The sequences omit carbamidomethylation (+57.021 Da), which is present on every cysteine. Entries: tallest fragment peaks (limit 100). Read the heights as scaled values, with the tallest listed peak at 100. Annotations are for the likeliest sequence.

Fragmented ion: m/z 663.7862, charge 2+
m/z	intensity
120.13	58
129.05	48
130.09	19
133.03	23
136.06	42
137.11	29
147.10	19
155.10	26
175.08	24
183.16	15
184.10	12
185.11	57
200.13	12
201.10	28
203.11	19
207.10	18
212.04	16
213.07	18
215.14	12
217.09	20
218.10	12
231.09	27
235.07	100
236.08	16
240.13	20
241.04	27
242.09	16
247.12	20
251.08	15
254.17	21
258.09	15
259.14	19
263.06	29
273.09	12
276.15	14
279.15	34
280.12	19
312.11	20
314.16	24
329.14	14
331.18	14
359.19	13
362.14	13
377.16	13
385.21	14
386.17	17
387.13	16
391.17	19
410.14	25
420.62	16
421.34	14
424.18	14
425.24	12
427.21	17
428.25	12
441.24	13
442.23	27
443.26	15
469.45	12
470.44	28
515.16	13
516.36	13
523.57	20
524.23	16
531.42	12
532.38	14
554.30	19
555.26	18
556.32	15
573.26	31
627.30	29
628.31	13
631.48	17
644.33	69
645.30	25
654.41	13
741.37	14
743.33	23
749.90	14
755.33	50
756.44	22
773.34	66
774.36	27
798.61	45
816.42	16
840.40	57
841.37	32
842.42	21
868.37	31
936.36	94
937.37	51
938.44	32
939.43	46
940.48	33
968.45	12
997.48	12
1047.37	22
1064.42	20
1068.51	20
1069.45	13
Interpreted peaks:
  185.11 y(1)
  314.16 y(2)
  442.23 y(3)
  573.26 y(4)
  644.33 y(5)
  773.34 y(6)
  936.36 y(7)
  1064.42 y(8)
  263.06 b(2)
  391.17 b(3)
  554.30 b(4)
  424.18 y(3)-H2O
  627.30 y(5)-NH3
  235.07 a(2)
  120.13 imm. F
  136.06 imm. Y
  628.31 y(5)-NH3+i
  645.30 y(5)+i
  774.36 y(6)+i
  937.37 y(7)+i
Peptide: DFQYEAMQER(+10) (prob. 0.99)
Molecular formula: C50[13C]6H81N11[15N]4O20S
Theoretical neutral mass: 1325.5586 Da
Mass error: -0.5 ppm

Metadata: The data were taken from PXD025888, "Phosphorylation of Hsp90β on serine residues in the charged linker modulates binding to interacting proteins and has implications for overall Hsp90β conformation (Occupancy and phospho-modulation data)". Sample: Homo sapiens. Recorded on Orbitrap Fusion. Fragment tolerance: 0.5 m/z.